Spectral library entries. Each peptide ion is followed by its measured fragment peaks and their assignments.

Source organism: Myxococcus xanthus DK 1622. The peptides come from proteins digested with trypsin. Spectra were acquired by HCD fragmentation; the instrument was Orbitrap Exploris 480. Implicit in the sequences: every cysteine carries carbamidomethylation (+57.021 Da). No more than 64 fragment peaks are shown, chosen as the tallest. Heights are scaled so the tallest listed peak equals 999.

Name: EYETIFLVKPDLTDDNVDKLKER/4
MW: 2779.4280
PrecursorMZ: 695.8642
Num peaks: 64
261.16 175 internal-IF
265.12 349 a2
275.10 134 b2-H2O
293.11 85 b2
404.14 122 b3-H2O
487.18 314
491.25 111 internal-ETIF
505.19 252 b4-H2O
553.28 99 y14+++
554.27 91
558.80 108 y9++
572.27 112
595.98 337 y15+++
600.27 136
604.30 99
629.00 100 y16+++
653.34 151
653.84 102
666.71 144 y17+++
667.04 272
686.35 95
687.35 233
704.42 155
705.41 106
710.37 86
715.72 999 y18+++
723.38 107 y12++
731.90 88
746.37 146
753.42 271 y19+++
754.40 109
765.34 81 b6-H2O
775.41 132 b13++
781.42 97
787.11 330 y20+++
788.09 103
788.45 157 y6
802.46 92
803.49 180
804.49 191
820.38 102
820.90 167 y14-NH3++
824.10 96
829.42 828 y14++
830.11 259 y21+++
830.44 670 y21+++ M+1
830.76 294
846.35 126
893.47 234 y15++
911.45 95
912.44 86
913.43 119
916.55 98
917.57 164
943.00 116 y16++
943.51 146
945.43 88
945.92 124
959.45 92
1017.47 85
1049.49 155
1073.07 96 y18++
1116.56 135
1161.62 117
Confidence in the match: very strong

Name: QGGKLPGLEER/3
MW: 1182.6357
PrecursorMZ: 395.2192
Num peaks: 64
251.15 138
253.09 230
258.14 106
260.12 470
260.61 327
267.11 144
267.15 108
268.17 213
274.19 409
278.15 278
304.16 557 y2
315.17 124
324.18 392
338.14 237
350.69 838 y6++
353.19 139 b4-H2O
354.18 162 b4-NH3
356.23 111 internal-GGKL
366.17 379
366.50 136
377.19 262
380.84 437
383.20 113
386.21 152
388.88 109
389.22 867 precursor-H2O+++
393.18 110
405.19 247
407.19 156
415.19 206 y3-H2O
421.26 999
433.20 986 y3
445.28 127
447.23 169
448.26 167
449.25 273
450.22 127
462.27 119 y8-H2O++
467.26 855 b5-NH3
489.27 156
497.32 112
506.26 132
508.25 140
519.23 160
520.22 983
523.23 218
524.22 211
532.29 395
543.29 117
546.29 346 y4
547.30 120
550.30 261
563.26 121
578.30 144
583.78 189
593.34 155
603.31 992 y5
617.27 189
621.34 801 b7-NH3
639.24 185
647.35 815
683.38 151
700.36 812 y6
746.31 130
Confidence in the match: very strong

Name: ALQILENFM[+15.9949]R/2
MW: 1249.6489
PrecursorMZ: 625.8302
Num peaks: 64
251.15 50
252.55 47
253.12 82
267.12 69 internal-FM[+15.9949]-CO
270.15 172
272.17 76
295.11 53 internal-FM[+15.9949]
301.15 51
313.19 881 b3
338.21 87
355.24 55 internal-LQI
400.19 50
411.22 47
426.28 246 b4
457.22 52
471.27 103
482.26 45
483.20 49
492.77 99
493.26 49
499.30 136
509.27 75
513.27 92
519.27 104 y4-CH4SO
524.77 455 y8-H2O++
564.30 48
568.35 115
580.30 54
583.27 333 y4
584.26 69
616.33 71
616.82 59
618.33 88
641.38 73
648.31 330 y5-CH4SO
659.38 127
660.40 64
671.35 87
681.44 64
686.41 88
712.31 600 y5
717.39 64
761.39 652 y6-CH4SO
761.88 88
784.41 57
808.37 68 y6-NH3
823.43 55
825.39 999 y6
853.94 46
857.47 59
874.48 442 y7-CH4SO
917.48 65
921.46 92 y7-NH3
938.48 592 y7
957.54 87
973.54 64
985.51 69
997.51 55
1002.55 151
1003.53 79
1049.51 92 y8-NH3
1050.52 103 y8-NH3 M+1
1066.54 263 y8
1120.60 54
Confidence in the match: very strong

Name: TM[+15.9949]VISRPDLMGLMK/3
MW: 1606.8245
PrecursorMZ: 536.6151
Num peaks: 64
270.11 91
272.17 45
278.15 173 y2
281.05 116
299.06 140
341.18 98
345.18 46
348.16 84 b3
369.18 110
415.04 60
418.20 201
448.26 50 y4
454.26 69
481.60 75
482.26 170
488.29 42
496.73 70
499.30 92
500.61 65
509.28 70
511.28 65
515.28 211 precursor-CH4SO+++
515.94 85
518.28 63
543.33 231
547.25 179
561.80 68
574.30 185 y10++
575.79 75
576.39 47
581.33 98
581.79 91
617.34 56
618.34 56
630.84 484 y11++
633.30 186
634.32 47
638.33 96
650.36 46
668.37 49
675.31 209
680.38 999 y12++
688.88 42
689.84 138
692.39 62 y6
713.43 67
721.90 84 y13-CH4SO++
727.35 50
739.38 82
753.89 85 y13++
795.92 76
797.43 79
804.50 107
817.44 64
843.44 48
855.41 55
870.45 53
874.47 87
969.52 121
983.53 61
992.56 78
1054.61 47
1082.61 121
1213.65 66
Confidence in the match: very strong

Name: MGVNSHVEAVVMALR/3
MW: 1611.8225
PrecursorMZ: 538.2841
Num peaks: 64
261.16 137
274.19 103
281.05 125
283.05 172
288.20 110 y2
299.06 136
300.06 101
301.06 307
318.15 349
359.24 213 y3
403.23 108
417.03 269
465.29 123
472.26 231
490.28 501 y4
495.23 140
505.11 103
506.81 331
516.31 176
518.27 226
524.25 160
529.28 101
530.29 126
533.27 104
562.81 121 y10++
569.78 106
582.75 150
583.26 150
589.35 563 y5
590.34 233
594.31 180
595.29 104
606.33 206 y11++
617.34 101
626.28 115 b6
632.34 138
635.35 134
646.38 247
663.36 206 y12++
672.40 192
682.79 105
683.83 160
684.34 201
688.42 128 y6
712.89 129 y13++
713.40 245
732.39 95 y14-H2O++
741.40 999 y14++
759.46 855 y7
760.45 110
761.41 102
768.36 165
776.93 176
779.42 129
790.40 128
843.43 109
851.45 132
872.54 117
888.49 510 y8
914.46 135
925.42 203 b9
929.57 133
987.57 376 y9
1024.49 147 b10
Confidence in the match: strong

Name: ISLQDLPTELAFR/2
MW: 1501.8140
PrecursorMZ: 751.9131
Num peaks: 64
257.24 16
265.28 15
274.12 60
296.20 117 b3-H2O
322.19 32 y2
329.18 53 internal-SLQ
331.23 37
340.15 30
342.20 19
357.18 158 internal-LQD
393.23 43 y3
411.23 40
417.23 35 y7++
425.24 23 b4-NH3
426.20 35
441.31 16
442.27 48 b4
444.21 68 internal-SLQD
470.26 42 internal-LQDL
506.31 61 y4
511.29 28
522.26 42
524.31 21
529.30 22 a5
539.28 81 b5-H2O
557.29 145 b5
586.31 47 y10-H2O++
595.31 19
595.81 28
612.37 19
625.36 29
635.35 29 y5
642.39 27
643.36 24
651.86 18 y11++
652.37 39 b6-H2O
670.38 27 b6
677.38 17
736.40 35 y6
743.90 20
815.44 21 y7-H2O
816.44 25
833.24 30
833.45 999 y7
834.65 29
843.48 17
889.47 22
917.48 117
918.47 24
946.54 225 y8
948.52 35
952.41 22
1061.56 402 y9
1061.85 24
1065.49 79
1117.61 27
1172.62 61
1173.60 30
1189.62 175 y10
1275.63 74
1302.70 58 y11
1303.72 40
1388.72 28
1389.74 56 y12
Confidence in the match: very strong